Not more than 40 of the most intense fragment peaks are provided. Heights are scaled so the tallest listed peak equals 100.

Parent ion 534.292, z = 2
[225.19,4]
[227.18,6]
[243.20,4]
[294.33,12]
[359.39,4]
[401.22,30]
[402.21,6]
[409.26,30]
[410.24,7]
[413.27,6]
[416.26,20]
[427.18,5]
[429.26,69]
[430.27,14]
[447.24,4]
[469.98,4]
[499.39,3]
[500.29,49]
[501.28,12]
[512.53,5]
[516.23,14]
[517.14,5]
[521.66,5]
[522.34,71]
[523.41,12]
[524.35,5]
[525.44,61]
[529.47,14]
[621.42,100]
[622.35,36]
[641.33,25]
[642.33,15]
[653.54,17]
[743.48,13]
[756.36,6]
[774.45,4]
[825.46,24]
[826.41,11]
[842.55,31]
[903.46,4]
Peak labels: 294.33 (y2 +FK); 409.26 (y3 +D); 522.34 (y4 +L); 621.42 (y5 +V); 825.46 (y7 +GF); 413.27 (y7++); 469.98 (y8++ +L); 243.20 (b2 +EL); 447.24 (b4 +GF); 774.45 (b7 +VLD); 225.19 (b2-H2O); 429.26 (b4-H2O); 641.33 (b6-H2O); 756.36 (b7-H2O); 903.46 (b8-H2O); 525.44 (prec-H2O++); 410.24 (y3 M+1); 430.27 (b4-H2O M+1); 523.41 (y4 M+1); 622.35 (y5 M+1); 826.41 (y7 M+1)
Leading candidate: ELGFVLDFK
Assignment confidence: secure, 99%
PTMs: none; Calculated mass: 1066.5699 Da; Intensity explained: 66%; Cleavages seen: 6 of 8; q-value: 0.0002; Neutral mass: 1066.569 Da

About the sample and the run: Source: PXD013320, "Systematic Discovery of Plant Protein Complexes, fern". Material from Ceratopteris richardii was analysed. Sample details: run type: fraction series; material: frond extract; extract: native extract, size exclusion chromatography. Proteolysis was carried out with trypsin. The data come from Orbitrap Fusion. Expect fragment mass errors of up to 0.5 m/z.